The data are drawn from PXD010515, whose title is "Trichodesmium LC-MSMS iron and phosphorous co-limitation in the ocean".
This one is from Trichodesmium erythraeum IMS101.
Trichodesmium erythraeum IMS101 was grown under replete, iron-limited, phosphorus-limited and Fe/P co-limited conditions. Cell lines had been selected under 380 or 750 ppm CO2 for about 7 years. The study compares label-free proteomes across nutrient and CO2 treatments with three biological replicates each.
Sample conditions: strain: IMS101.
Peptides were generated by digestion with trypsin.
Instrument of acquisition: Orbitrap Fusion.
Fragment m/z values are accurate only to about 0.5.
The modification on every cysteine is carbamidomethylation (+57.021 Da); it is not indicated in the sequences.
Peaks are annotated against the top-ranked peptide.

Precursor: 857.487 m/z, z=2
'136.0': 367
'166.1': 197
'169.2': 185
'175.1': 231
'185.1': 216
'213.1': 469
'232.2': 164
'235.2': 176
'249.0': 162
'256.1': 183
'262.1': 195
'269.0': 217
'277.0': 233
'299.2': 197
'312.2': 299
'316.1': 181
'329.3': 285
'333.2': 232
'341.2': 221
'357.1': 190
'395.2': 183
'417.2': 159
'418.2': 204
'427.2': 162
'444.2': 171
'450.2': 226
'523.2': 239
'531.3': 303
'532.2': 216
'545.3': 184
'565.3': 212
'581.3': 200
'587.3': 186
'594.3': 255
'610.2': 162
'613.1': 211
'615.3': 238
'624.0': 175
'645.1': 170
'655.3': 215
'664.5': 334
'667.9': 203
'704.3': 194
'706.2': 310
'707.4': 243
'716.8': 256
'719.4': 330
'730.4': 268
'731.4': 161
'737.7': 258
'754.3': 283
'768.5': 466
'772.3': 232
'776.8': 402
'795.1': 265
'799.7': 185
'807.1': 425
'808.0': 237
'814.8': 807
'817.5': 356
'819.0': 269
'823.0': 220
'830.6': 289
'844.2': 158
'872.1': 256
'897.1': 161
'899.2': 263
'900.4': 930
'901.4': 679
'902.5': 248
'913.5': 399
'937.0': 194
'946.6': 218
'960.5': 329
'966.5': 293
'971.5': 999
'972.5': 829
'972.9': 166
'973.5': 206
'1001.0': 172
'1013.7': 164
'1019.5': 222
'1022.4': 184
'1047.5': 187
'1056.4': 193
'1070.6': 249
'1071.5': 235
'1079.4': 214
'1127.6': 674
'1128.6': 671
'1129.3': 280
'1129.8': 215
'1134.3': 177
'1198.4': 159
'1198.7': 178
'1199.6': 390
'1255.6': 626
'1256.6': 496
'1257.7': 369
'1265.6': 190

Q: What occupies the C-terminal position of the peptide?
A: It is arginine (R).

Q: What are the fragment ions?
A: 175.1 (y(1) +R); 418.2 (y(4) +ATA); 531.3 (y(5) +I); 730.4 (y(7) +QA); 900.4 (y(9) +GL); 971.5 (y(10) +A); 1070.6 (y(11) +V); 1127.6 (y(12) +G); 1198.7 (y(13) +A); 1255.6 (y(14) +G); 213.1 (b(2) +VL); 312.2 (b(3) +V); 587.3 (b(6) +M[Oxidation]GA); 966.5 (b(11)-H2O); 185.1 (a(2)); 731.4 (y(7) M+1); 901.4 (y(9) M+1); 1256.6 (y(14) M+1)

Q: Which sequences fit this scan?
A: VLVM[Oxidation]GAGVAGLQAIATAR 99%

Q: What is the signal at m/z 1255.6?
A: That's y(14) at m/z 1255.6, in other words the last 14 residues (GAGVAGLQAIATAR), charge 1+.